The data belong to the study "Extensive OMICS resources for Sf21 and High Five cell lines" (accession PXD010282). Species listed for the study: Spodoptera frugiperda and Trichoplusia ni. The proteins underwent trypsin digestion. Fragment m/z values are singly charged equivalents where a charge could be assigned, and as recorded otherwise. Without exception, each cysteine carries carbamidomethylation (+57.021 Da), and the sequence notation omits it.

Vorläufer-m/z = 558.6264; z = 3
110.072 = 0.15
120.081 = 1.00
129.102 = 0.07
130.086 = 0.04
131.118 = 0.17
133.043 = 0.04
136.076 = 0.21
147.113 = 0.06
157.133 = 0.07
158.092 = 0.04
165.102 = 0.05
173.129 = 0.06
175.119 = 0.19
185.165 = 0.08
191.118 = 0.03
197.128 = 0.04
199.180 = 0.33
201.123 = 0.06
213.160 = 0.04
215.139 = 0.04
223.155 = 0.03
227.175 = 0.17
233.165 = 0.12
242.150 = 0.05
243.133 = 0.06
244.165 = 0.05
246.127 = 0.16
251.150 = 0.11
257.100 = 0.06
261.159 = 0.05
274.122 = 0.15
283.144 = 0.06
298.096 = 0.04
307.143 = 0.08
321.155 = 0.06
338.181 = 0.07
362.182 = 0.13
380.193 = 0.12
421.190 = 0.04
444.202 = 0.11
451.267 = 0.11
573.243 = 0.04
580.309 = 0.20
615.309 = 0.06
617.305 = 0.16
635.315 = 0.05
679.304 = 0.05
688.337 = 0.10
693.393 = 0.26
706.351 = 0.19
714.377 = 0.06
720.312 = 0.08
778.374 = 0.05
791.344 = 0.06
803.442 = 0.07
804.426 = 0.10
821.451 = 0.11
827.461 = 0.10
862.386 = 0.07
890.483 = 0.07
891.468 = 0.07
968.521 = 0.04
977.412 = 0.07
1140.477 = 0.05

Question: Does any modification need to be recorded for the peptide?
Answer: No.

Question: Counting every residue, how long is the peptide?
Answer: 14 residues.

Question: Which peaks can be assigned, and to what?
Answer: y1 +R (175.119) | y2 +Y (338.181) | y3 +L (451.267) | y4 +E (580.309) | y5 +L (693.393) | y6 +Q (821.451) | y7 +F (968.521) | b2 +HL (251.150) | b3 +E (380.193) | b6 +PAS (635.315) | b7 +A (706.351) | y1-NH3 (158.092) | y2-NH3 (321.155) | y6-H2O (803.442) | y6-NH3 (804.426) | b3-H2O (362.182) | b6-H2O (617.305) | b7-H2O (688.337) | a2 (223.155) | int(LE-CO) (215.139) | int(QL) (242.150) | int(LE) (243.133) | H immonium (110.072) | F immonium (120.081) | Y immonium (136.076)

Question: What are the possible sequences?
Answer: HLEPASAFQLELYR
Chance of being right: 0.99
Lower-ranked matches: none